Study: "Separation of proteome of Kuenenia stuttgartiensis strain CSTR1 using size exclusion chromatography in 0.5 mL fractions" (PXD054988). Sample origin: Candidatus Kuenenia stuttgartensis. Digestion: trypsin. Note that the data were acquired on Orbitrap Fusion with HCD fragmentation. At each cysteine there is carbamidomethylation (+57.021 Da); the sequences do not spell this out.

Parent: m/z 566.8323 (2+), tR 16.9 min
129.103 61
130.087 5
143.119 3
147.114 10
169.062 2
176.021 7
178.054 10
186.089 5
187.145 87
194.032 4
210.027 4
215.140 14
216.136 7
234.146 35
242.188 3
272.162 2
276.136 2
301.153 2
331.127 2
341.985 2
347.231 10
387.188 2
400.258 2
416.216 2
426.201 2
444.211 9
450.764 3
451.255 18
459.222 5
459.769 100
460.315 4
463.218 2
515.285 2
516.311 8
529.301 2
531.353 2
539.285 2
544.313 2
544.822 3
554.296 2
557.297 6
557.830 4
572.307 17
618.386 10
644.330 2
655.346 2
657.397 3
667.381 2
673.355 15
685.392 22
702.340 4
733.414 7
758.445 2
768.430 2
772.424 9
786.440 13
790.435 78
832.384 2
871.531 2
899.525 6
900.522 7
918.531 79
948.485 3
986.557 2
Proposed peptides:
#1 TIKGDSALISK (near certain)
Calculated monoisotopic mass: 1131.6499 Da
Mass error: +0.1 ppm
Explained intensity: 83%
Cleavages seen: 10 of 10
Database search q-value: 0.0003
Precursor neutral mass: 1131.650 Da
Cleavage: one end was not made by the enzyme
Residues whose order the peaks leave open: none
Interpreted peaks:
* 147.114 = y1
* 234.146 = y2
* 347.231 = y3
* 460.315 = y4
* 531.353 = y5
* 618.386 = y6
* 733.414 = y7
* 790.435 = y8
* 918.531 = y9
* 459.769 = y9 2+
* 516.311 = y10 2+
* 215.140 = b2
* 400.258 = b4
* 515.285 = b5
* 673.355 = b7
* 786.440 = b8
* 899.525 = b9
* 986.557 = b10
* 129.103 = y1-H2O
* 130.087 = y1-NH3
* 216.136 = y2-H2O
* 772.424 = y8-H2O
* 900.522 = y9-H2O
* 450.764 = y9-H2O 2+
* 451.255 = y9-NH3 2+
* 655.346 = b7-H2O
* 768.430 = b8-H2O
* 187.145 = a2
* 758.445 = a8
* 871.531 = a9
* 557.830 = p-H2O 2+
* 242.188 = internal IK
* 272.162 = internal SAL
* 301.153 = internal KGD
* 331.127 = internal GDSA
* 387.188 = internal DSAL